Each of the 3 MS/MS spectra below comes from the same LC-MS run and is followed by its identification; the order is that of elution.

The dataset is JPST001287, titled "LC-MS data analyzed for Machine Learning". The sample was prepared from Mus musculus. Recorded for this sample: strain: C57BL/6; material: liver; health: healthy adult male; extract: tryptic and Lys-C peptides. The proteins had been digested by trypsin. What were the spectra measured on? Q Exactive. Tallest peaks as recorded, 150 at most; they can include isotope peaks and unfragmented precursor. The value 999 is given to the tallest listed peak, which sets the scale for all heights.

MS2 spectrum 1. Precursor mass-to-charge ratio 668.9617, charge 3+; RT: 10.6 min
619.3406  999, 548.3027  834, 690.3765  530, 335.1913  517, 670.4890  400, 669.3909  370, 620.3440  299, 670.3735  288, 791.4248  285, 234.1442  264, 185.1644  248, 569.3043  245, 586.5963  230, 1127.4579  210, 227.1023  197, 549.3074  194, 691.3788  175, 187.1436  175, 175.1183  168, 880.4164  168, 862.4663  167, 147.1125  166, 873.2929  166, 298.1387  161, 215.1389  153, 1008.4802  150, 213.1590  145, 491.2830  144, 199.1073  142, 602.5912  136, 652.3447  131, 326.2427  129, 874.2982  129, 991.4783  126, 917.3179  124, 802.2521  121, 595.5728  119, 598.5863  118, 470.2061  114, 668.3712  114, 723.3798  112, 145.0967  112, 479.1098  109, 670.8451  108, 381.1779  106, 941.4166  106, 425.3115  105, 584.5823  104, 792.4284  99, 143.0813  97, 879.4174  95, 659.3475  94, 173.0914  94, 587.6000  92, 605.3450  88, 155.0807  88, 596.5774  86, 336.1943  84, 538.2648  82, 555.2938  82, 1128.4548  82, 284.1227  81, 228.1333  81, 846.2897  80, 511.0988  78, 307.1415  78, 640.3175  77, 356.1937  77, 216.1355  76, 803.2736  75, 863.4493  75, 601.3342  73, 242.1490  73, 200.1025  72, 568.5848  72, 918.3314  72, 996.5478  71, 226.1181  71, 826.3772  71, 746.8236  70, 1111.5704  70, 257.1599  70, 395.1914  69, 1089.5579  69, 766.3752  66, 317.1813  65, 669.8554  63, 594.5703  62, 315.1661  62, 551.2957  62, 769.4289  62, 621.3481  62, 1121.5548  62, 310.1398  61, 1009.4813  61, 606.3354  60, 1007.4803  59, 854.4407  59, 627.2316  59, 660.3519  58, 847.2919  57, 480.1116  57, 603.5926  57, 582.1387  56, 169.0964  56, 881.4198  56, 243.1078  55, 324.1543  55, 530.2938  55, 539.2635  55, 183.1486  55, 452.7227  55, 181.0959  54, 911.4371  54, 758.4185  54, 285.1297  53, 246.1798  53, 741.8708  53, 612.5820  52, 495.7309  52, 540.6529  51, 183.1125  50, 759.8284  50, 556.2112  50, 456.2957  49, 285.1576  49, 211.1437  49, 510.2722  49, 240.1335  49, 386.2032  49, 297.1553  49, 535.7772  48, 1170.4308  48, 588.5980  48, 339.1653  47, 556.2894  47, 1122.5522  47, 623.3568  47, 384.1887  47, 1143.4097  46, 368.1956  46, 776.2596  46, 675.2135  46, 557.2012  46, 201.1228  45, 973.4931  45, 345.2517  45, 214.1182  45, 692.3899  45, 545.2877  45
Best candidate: AAPTEPPEAPEATAAGGVTSK + an iron(III) ion in place of three protons (+52.911 Da) (site open)
P(correct): 0.90
What each peak is: 147.1125 is y1, 234.1442 is y2, 335.1913 is y3, 491.2830 is y5, 548.3027 is y6, 619.3406 is y7, 690.3765 is y8, 791.4248 is y9, 862.4663 is y10, 741.8708 is y16 2+, 143.0813 is b2, 240.1335 is b3, 846.2897 is b8, 917.3179 is b9, 1143.4097 is b11, 216.1355 is y2-H2O, 317.1813 is y3-H2O, 530.2938 is y6-H2O, 601.3342 is y7-H2O, 973.4931 is y11-H2O, 535.7772 is y12-H2O 2+, 200.1025 is int AAG, 214.1182 is int GGV, 285.1576 is int AGGV, 298.1387 is int PEA, 315.1661 is int ATAA, 324.1543 is int PPE, 395.1914 is int PPEA, 336.1943 is y3 isotope, 549.3074 is y6 isotope, 620.3440 is y7 isotope, 621.3481 is y7 2nd isotope, 691.3788 is y8 isotope, 792.4284 is y9 isotope, 847.2919 is b8 isotope

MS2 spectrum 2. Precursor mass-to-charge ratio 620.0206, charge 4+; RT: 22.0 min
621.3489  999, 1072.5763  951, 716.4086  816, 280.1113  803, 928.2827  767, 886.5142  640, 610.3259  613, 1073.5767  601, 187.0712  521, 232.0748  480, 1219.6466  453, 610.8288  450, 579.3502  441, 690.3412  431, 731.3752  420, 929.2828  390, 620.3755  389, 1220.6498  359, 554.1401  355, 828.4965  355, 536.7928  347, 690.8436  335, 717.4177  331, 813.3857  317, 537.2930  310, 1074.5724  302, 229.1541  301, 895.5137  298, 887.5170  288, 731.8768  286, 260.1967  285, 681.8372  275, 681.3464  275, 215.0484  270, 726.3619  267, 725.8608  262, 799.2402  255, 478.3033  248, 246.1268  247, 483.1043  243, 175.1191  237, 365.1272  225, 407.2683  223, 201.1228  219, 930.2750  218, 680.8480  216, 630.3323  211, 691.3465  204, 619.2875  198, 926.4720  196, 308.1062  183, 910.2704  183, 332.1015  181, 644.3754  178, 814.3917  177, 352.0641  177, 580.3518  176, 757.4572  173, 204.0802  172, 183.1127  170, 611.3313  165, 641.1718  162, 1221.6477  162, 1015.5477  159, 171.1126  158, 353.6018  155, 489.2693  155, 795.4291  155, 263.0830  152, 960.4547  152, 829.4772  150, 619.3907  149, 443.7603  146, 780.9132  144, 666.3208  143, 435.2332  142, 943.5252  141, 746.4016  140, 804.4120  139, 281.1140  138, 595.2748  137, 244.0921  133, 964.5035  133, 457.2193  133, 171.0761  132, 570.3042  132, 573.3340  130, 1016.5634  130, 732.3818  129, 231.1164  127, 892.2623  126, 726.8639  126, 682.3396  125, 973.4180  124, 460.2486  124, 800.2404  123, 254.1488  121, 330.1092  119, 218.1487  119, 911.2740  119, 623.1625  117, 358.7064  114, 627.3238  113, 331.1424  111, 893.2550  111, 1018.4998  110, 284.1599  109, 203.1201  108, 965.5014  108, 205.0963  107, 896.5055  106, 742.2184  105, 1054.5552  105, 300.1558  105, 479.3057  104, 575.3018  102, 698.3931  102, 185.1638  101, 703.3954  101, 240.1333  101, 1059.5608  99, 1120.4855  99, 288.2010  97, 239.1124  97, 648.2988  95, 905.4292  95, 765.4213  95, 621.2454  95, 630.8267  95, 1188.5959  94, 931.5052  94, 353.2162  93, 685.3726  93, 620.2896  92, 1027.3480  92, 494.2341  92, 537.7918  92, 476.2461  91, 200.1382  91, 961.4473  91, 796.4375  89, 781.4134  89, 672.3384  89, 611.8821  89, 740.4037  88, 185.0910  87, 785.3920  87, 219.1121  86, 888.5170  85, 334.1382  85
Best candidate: C(cys)EMASTGEVAC(cam)FGEGIHTAFLK
P(correct): 0.85
Next best: anything else, 0.15
Chemical formula: C104H161N27O35S4 | Bonds covered: 18 of 21
What each peak is: 260.1967 is y2, 407.2683 is y3, 478.3033 is y4, 579.3502 is y5, 716.4086 is y6, 358.7064 is y6 2+, 886.5142 is y8, 443.7603 is y8 2+, 1015.5477 is y9, 1072.5763 is y10, 536.7928 is y10 2+, 1219.6466 is y11, 610.3259 is y11 2+, 690.3412 is y12 2+, 725.8608 is y13 2+, 352.0641 is b2, 483.1043 is b3, 554.1401 is b4, 641.1718 is b5, 742.2184 is b6, 799.2402 is b7, 928.2827 is b8, 1027.3480 is b9, 698.3931 is y6-H2O, 623.1625 is b5-H2O, 910.2704 is b8-H2O, 171.1126 is int VA, 187.0712 is int GE, 204.0802 is int AC(cam)-CO, 205.0963 is int FG, 219.1121 is int AF, 232.0748 is int AC(cam), 239.1124 is int HT, 244.0921 is int GEG, 280.1113 is int C(cam)F-CO, 300.1558 is int EVA, 308.1062 is int C(cam)F, 331.1424 is int VAC(cam), 334.1382 is int FGE, 365.1272 is int C(cam)FG, 457.2193 is int HTAF, 281.1140 is int C(cam)F-CO isotope, 479.3057 is y4 isotope, 537.2930 is y10 2+ isotope, 537.7918 is y10 2+ 2nd isotope, 580.3518 is y5 isotope, 610.8288 is y11 2+ isotope, 611.3313 is y11 2+ 2nd isotope, 690.8436 is y12 2+ isotope, 691.3465 is y12 2+ 2nd isotope, 717.4177 is y6 isotope, 726.3619 is y13 2+ isotope, 726.8639 is y13 2+ 2nd isotope, 800.2404 is b7 isotope, 887.5170 is y8 isotope, 888.5170 is y8 2nd isotope, 911.2740 is b8-H2O isotope, 929.2828 is b8 isotope, 1073.5767 is y10 isotope, 1074.5724 is y10 2nd isotope, 1220.6498 is y11 isotope, 1221.6477 is y11 2nd isotope

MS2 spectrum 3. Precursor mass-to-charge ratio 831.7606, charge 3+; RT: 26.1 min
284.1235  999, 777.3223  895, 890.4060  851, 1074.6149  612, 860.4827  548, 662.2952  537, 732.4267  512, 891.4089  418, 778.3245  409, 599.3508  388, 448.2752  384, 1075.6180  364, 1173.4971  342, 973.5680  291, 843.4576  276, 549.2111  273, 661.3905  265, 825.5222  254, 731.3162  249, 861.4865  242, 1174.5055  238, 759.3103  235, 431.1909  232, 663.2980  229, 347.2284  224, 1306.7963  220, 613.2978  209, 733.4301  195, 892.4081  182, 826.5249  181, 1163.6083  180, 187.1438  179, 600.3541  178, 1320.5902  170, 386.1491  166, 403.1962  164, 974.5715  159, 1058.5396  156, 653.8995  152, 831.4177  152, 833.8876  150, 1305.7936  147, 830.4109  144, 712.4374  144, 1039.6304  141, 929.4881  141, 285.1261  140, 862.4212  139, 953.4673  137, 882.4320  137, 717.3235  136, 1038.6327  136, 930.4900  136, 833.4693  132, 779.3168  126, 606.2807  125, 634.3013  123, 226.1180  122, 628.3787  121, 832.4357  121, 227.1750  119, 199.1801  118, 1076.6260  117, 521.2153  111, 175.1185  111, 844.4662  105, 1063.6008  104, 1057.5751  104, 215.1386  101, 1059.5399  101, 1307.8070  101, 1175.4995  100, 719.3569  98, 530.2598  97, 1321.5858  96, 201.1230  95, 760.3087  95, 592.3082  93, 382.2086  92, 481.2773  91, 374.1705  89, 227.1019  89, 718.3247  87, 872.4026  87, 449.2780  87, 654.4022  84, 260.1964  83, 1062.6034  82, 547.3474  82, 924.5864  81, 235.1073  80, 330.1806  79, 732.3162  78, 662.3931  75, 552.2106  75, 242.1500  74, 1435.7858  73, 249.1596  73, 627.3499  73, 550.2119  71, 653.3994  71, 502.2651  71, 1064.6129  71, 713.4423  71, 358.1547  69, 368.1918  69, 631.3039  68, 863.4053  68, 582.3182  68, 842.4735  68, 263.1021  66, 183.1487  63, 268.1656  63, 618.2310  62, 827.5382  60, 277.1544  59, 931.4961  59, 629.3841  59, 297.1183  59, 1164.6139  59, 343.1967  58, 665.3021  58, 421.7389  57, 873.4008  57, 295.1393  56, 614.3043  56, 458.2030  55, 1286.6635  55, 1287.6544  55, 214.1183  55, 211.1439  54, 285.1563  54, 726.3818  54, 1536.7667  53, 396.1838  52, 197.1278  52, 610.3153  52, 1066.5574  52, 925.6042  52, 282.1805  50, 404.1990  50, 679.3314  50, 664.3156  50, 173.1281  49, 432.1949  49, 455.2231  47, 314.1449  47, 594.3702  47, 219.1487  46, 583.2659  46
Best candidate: PGAC(cam)YIDIPADFVTLQANVTSIK
P(correct): 0.99
Chemical formula: C112H177N27O35S | Bonds covered: 17 of 22
What each peak is: 260.1964 is y2, 347.2284 is y3, 448.2752 is y4, 547.3474 is y5, 661.3905 is y6, 732.4267 is y7, 860.4827 is y8, 973.5680 is y9, 1074.6149 is y10, 1435.7858 is y13, 226.1180 is b3, 386.1491 is b4, 549.2111 is b5, 662.2952 is b6, 777.3223 is b7, 890.4060 is b8, 1320.5902 is b12, 842.4735 is y8-H2O, 843.4576 is y8-NH3, 421.7389 is y8-H2O 2+, 759.3103 is b7-H2O, 872.4026 is b8-H2O, 358.1547 is a4, 521.2153 is a5, 634.3013 is a6, 173.1281 is int VT-CO, 183.1487 is int IP-CO, 187.1438 is int TL-CO, 197.1278 is int TL-H2O, 201.1230 is int VT, 211.1439 is int IP, 214.1183 is int NV, 215.1386 is int TL, 235.1073 is int DF-CO, 242.1500 is int LQ, 249.1596 is int YI-CO, 263.1021 is int DF, 277.1544 is int YI, 282.1805 is int IPA, 284.1235 is int PAD, 285.1563 is int ANV, 314.1449 is int QAN, 343.1967 is int TLQ, 431.1909 is int PADF, 530.2598 is int PADFV, 552.2106 is int C(cam)YID, 631.3039 is int PADFVT, 285.1261 is int PAD isotope, 432.1949 is int PADF isotope, 449.2780 is y4 isotope, 550.2119 is b5 isotope, 662.3931 is y6 isotope, 663.2980 is b6 isotope, 733.4301 is y7 isotope, 760.3087 is b7-H2O isotope, 778.3245 is b7 isotope, 844.4662 is y8-NH3 isotope, 861.4865 is y8 isotope, 873.4008 is b8-H2O isotope, 891.4089 is b8 isotope, 892.4081 is b8 2nd isotope, 974.5715 is y9 isotope, 1075.6180 is y10 isotope, 1076.6260 is y10 2nd isotope, 1321.5858 is b12 isotope